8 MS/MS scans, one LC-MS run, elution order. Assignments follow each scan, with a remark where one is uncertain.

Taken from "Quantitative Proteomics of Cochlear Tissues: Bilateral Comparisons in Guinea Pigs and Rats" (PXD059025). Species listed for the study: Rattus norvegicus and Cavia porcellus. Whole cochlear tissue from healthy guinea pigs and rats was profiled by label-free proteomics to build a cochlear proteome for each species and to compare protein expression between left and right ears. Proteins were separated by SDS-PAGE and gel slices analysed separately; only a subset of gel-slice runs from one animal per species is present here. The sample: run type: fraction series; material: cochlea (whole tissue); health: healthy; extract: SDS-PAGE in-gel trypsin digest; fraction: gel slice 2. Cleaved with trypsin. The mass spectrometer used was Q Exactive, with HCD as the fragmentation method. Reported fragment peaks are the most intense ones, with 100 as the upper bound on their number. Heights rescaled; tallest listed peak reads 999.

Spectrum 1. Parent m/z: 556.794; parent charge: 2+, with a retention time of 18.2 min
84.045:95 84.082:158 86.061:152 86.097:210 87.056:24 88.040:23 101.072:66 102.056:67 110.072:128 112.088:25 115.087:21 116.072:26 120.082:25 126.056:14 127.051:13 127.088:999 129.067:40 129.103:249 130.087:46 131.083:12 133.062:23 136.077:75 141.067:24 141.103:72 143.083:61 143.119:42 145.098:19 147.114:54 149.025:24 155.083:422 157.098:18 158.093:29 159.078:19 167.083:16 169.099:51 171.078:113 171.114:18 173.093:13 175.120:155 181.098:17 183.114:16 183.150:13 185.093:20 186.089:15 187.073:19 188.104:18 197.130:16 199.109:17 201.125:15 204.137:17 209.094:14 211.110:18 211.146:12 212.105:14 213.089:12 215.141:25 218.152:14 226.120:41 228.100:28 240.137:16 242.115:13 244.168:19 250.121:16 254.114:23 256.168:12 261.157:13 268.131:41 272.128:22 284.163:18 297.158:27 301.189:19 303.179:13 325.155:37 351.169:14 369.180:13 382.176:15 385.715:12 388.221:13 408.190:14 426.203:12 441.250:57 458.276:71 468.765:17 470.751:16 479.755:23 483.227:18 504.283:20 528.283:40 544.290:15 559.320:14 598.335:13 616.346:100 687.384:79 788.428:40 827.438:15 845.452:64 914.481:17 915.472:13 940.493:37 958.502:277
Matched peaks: 175.120 [y(1)] | 458.276 [y(4)] | 559.320 [y(5)] | 616.346 [y(6)] | 687.384 [y(7)] | 788.428 [y(8)] | 845.452 [y(9)] | 958.502 [y(10)] | 479.755 [y(10)++] | 528.283 [y(11)++] | 155.083 [b(2)] | 268.131 [b(3)] | 325.155 [b(4)] | 426.203 [b(5)] | 158.093 [y(1)-NH3] | 441.250 [y(4)-NH3] | 598.335 [y(6)-H2O] | 385.715 [y(8)-H2O++] | 827.438 [y(9)-H2O] | 940.493 [y(10)-H2O] | 470.751 [y(10)-H2O++] | 250.121 [b(3)-H2O] | 408.190 [b(5)-H2O] | 127.088 [a(2)] | 240.137 [a(3)] | 297.158 [a(4)] | 101.072 [int. AG-CO] | 129.067 [int. AG] | 131.083 [int. GT-CO] | 141.067 [int. GT-H2O] | 143.083 [int. P(+15.99)G-CO] | 143.119 [int. GL-CO] | 145.098 [int. TA-CO] | 159.078 [int. GT] | 171.078 [int. P(+15.99)G] | 171.114 [int. GL] | 173.093 [int. TA] | 183.114 [int. PP(+15.99)-CO] | 211.110 [int. PP(+15.99)] | 254.114 [int. P(+15.99)GT-H2O] | 272.128 [int. P(+15.99)GT] | 284.163 [int. P(+15.99)GL] | 369.180 [int. PP(+15.99)GT] | 86.097 [imm(L/I)] | 112.088 [imm(R-NH3)]
Candidate peptides:
1) GPP(+15.99)GTAGTP(+15.99)GLR | 0.75

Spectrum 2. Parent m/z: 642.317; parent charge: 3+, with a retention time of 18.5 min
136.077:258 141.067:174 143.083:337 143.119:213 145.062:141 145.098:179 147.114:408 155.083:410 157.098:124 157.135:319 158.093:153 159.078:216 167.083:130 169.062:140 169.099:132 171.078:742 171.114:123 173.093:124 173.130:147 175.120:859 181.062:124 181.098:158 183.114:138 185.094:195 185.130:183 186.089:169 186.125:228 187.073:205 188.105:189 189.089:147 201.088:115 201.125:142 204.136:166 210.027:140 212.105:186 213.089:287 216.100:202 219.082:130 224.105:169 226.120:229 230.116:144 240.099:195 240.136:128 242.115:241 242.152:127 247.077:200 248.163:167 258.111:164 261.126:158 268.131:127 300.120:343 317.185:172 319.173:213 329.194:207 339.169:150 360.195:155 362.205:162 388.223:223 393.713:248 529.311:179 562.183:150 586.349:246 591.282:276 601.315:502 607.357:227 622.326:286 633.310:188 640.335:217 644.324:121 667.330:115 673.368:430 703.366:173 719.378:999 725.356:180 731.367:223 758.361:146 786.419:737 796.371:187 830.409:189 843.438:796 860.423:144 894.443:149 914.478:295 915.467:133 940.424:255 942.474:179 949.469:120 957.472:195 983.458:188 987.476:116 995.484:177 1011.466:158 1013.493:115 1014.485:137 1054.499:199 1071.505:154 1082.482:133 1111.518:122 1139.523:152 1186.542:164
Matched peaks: 175.120 [y(1)] | 319.173 [y(3)] | 529.311 [y(5)] | 673.368 [y(7)] | 786.419 [y(8)] | 393.713 [y(8)++] | 843.438 [y(9)] | 914.478 [y(10)] | 187.073 [b(2)] | 667.330 [b(7)] | 796.371 [b(8)] | 940.424 [b(10)] | 1011.466 [b(11)] | 1082.482 [b(12)] | 1139.523 [b(13)] | 158.093 [y(1)-NH3] | 169.062 [b(2)-H2O] | 159.078 [a(2)] | 983.458 [a(11)] | 1054.499 [a(12)] | 1111.518 [a(13)] | 216.100 [int. SGA] | 240.099 [int. GP(+15.99)S-H2O] | 242.115 [int. AGP(+15.99)] | 258.111 [int. GP(+15.99)S] | 268.131 [int. GPP(+15.99)] | 300.120 [int. P(+15.99)GE]
Candidate peptides:
1) GERGPP(+15.99)GESGAAGP(+15.99)SGPIGSR | 0.70

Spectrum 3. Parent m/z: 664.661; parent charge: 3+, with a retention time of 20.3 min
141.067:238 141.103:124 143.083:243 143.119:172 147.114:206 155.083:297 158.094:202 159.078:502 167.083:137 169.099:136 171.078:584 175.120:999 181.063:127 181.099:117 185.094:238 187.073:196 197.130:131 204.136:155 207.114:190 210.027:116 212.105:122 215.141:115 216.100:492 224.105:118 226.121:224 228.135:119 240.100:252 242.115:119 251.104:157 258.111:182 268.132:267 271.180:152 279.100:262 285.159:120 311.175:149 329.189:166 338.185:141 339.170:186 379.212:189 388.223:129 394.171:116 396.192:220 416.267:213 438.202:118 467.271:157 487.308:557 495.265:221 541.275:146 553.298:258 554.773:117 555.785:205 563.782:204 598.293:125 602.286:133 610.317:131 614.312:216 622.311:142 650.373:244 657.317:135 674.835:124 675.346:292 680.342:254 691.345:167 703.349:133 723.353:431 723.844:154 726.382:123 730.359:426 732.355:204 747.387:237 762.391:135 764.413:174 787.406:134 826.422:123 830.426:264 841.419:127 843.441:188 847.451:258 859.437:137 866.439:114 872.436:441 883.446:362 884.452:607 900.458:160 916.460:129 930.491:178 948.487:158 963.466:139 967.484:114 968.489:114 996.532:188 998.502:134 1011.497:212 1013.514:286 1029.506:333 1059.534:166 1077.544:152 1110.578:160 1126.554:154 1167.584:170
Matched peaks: 175.120 [y(1)] | 675.346 [y(6)] | 843.441 [y(8)] | 900.458 [y(9)] | 1013.514 [y(10)] | 555.785 [y(11)++] | 1167.584 [y(12)] | 187.073 [b(2)] | 158.094 [y(1)-NH3] | 159.078 [a(2)]
Candidate peptides:
1) GEP(+15.99)GP(+15.99)AGVQGPP(+15.99)GPAGEEGKR | 0.35

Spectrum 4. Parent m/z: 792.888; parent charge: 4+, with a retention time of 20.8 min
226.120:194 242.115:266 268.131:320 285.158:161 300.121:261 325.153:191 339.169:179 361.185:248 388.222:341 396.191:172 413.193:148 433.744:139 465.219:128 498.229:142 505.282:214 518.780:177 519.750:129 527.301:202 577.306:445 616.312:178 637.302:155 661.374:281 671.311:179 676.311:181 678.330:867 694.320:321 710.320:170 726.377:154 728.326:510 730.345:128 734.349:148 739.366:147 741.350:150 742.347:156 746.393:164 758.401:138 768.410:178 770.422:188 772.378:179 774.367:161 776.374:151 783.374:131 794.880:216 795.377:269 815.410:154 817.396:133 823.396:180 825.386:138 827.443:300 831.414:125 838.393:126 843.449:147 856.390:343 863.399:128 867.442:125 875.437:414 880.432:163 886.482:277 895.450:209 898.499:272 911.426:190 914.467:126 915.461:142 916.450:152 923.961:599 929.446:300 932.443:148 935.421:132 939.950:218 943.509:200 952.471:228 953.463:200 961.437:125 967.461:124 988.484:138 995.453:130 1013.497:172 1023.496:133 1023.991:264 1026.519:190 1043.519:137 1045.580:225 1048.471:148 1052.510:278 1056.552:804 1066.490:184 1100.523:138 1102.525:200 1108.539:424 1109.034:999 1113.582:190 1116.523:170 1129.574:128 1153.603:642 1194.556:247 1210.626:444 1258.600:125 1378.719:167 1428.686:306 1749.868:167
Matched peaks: none
Candidate peptides: no confident match

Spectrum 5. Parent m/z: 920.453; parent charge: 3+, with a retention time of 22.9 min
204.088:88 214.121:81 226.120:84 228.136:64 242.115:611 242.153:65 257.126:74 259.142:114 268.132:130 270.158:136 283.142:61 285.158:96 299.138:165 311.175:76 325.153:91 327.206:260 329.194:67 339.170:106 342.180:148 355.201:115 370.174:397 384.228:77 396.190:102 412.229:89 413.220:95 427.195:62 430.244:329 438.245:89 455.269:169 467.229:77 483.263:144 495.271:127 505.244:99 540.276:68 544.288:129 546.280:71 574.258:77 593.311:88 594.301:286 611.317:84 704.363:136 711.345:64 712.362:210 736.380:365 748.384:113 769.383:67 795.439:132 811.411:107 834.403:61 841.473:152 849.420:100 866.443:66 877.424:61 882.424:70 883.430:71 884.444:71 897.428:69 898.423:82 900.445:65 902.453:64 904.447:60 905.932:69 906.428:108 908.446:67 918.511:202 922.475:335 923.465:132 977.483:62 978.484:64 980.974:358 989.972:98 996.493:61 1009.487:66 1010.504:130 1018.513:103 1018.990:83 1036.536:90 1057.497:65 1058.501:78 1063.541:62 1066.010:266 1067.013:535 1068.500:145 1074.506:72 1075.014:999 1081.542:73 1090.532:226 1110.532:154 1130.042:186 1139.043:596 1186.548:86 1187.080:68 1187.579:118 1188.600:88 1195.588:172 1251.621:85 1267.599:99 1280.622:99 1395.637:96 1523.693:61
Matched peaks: 329.194 [y(3)] | 811.411 [y(9)] | 1010.504 [y(12)] | 1081.542 [y(13)] | 1267.599 [y(15)] | 712.362 [y(16)++] | 877.424 [y(20)++] | 905.932 [y(21)++] | 989.972 [y(23)++] | 1075.014 [y(25)++] | 1110.532 [y(26)++] | 1139.043 [y(27)++] | 1195.588 [y(28)++] | 242.115 [b(3)] | 299.138 [b(4)] | 370.174 [b(5)] | 483.263 [b(6)] | 540.276 [b(7)] | 611.317 [b(8)] | 736.380 [y(8)-H2O] | 1063.541 [y(13)-H2O] | 897.428 [y(21)-NH3++] | 980.974 [y(23)-H2O++] | 1009.487 [y(24)-H2O++] | 1066.010 [y(25)-H2O++] | 1130.042 [y(27)-H2O++] | 1187.080 [y(28)-NH3++] | 593.311 [b(8)-H2O] | 214.121 [a(3)] | 342.180 [a(5)] | 226.120 [int. GPA] | 242.153 [int. GAI] | 257.126 [int. GAAG] | 268.132 [int. P(+15.99)GP] | 283.142 [int. GPAG] | 339.170 [int. AP(+15.99)GP] | 355.201 [int. P(+15.99)GAI] | 396.190 [int. P(+15.99)GPAG] | 467.229 [int. P(+15.99)GPAGA] | 906.428 [y(21)++ M+1] | 1187.579 [y(28)-NH3++ M+1]
Candidate peptides:
1) GAP(+15.99)GAIGAP(+15.99)GPAGASGDRGEAGAAGPSGP(+15.99)AGPR | 0.20
2) GAP(+15.99)GAIGAP(+15.99)GPAGASGDRGEAGAAGP(+15.99)SGPAGPR | 0.15

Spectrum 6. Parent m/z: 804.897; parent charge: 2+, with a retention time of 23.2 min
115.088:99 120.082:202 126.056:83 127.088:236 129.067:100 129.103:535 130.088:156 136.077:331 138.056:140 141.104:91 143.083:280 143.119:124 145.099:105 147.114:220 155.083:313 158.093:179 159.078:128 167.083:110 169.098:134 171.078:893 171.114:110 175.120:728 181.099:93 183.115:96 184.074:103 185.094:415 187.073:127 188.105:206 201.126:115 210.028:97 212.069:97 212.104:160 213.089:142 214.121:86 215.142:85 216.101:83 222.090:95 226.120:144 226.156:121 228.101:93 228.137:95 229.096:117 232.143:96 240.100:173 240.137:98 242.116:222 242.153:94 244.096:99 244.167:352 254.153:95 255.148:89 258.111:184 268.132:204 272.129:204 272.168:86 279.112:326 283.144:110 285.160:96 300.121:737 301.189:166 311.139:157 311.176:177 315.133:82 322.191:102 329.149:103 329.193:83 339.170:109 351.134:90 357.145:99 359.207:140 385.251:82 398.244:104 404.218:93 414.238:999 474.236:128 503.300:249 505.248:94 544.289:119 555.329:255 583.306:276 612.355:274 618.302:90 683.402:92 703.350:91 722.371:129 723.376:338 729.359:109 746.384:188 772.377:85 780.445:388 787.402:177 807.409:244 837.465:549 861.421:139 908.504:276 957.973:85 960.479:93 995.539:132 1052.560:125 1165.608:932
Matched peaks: 175.120 [y(1)] | 555.329 [y(5)] | 612.355 [y(6)] | 780.445 [y(8)] | 837.465 [y(9)] | 908.504 [y(10)] | 995.539 [y(11)] | 1052.560 [y(12)] | 1165.608 [y(13)] | 583.306 [y(13)++] | 258.111 [b(3)] | 315.133 [b(4)] | 158.093 [y(1)-NH3] | 240.100 [b(3)-H2O] | 216.101 [int. GSA] | 226.120 [int. AGP] | 268.132 [int. GPP(+15.99)] | 283.144 [int. GPAG] | 300.121 [int. P(+15.99)GE] | 329.149 [int. P(+15.99)GSA] | 339.170 [int. AGPP(+15.99)] | 357.145 [int. GEP(+15.99)G]
Candidate peptides:
1) GSP(+15.99)GEP(+15.99)GSAGPAGPP(+15.99)GLR | 0.70

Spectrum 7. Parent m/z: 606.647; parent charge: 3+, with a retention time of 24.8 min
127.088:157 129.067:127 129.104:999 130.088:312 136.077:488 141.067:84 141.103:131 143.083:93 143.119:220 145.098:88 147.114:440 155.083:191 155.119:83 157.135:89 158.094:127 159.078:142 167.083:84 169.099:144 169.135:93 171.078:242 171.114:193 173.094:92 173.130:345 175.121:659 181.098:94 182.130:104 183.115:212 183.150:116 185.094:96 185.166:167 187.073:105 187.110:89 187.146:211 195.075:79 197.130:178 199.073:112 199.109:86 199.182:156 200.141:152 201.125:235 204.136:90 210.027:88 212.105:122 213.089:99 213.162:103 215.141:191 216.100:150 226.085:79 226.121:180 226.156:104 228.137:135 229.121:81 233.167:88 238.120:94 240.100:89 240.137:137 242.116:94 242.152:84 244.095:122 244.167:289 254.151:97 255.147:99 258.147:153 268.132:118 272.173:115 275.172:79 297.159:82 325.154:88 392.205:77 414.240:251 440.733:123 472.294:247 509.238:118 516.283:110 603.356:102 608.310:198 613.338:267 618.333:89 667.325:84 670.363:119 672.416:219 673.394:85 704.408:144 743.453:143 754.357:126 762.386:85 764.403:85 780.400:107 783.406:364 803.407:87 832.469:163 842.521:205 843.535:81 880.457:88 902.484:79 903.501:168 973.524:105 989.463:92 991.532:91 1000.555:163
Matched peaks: 147.114 [y(1)] | 204.136 [y(2)] | 275.172 [y(3)] | 516.283 [y(6)] | 613.338 [y(7)] | 670.363 [y(8)] | 783.406 [y(9)] | 392.205 [y(9)++] | 880.457 [y(10)] | 440.733 [y(10)++] | 159.078 [b(2)] | 780.400 [b(9)] | 129.104 [y(1)-H2O] | 130.088 [y(1)-NH3] | 187.110 [y(2)-NH3] | 258.147 [y(3)-NH3] | 141.067 [b(2)-H2O] | 238.120 [b(3)-H2O] | 762.386 [b(9)-H2O] | 228.137 [a(3)]
Candidate peptides:
1) TGPP(+15.99)GPSGITGPP(+15.99)GPP(+15.99)GAAGK | 0.70

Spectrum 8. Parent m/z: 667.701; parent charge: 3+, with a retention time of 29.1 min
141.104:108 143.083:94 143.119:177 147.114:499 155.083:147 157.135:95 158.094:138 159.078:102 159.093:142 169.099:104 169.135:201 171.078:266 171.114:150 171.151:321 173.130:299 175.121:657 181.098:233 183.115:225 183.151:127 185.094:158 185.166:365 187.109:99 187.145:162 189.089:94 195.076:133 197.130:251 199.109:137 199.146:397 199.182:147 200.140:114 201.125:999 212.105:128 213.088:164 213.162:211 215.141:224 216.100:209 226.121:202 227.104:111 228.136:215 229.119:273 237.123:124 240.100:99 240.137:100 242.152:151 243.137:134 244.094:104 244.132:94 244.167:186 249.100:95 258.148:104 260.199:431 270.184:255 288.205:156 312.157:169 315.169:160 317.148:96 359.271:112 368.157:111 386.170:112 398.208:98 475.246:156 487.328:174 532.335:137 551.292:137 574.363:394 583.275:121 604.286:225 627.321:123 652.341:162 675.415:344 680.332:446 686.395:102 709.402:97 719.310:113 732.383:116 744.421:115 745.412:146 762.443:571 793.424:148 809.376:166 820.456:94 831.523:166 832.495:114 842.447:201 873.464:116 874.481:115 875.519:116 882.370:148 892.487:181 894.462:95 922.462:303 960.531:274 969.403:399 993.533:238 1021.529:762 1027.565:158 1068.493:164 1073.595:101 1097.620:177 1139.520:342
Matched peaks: 147.114 [y(1)] | 260.199 [y(2)] | 359.271 [y(3)] | 487.328 [y(5)] | 244.167 [y(5)++] | 574.363 [y(6)] | 675.415 [y(7)] | 762.443 [y(8)] | 875.519 [y(9)] | 270.184 [b(2)] | 627.321 [b(5)] | 745.412 [y(8)-NH3] | 793.424 [y(16)-NH3++]
Candidate peptides:
1) (+57.02)-VLEPMPTTAEISTSGAVLK | 0.50
2) VLEPM(+57.02)PTTAEISTSGAVLK | 0.10
3) VLE(+57.02)PMPTTAEISTSGAVLK | 0.05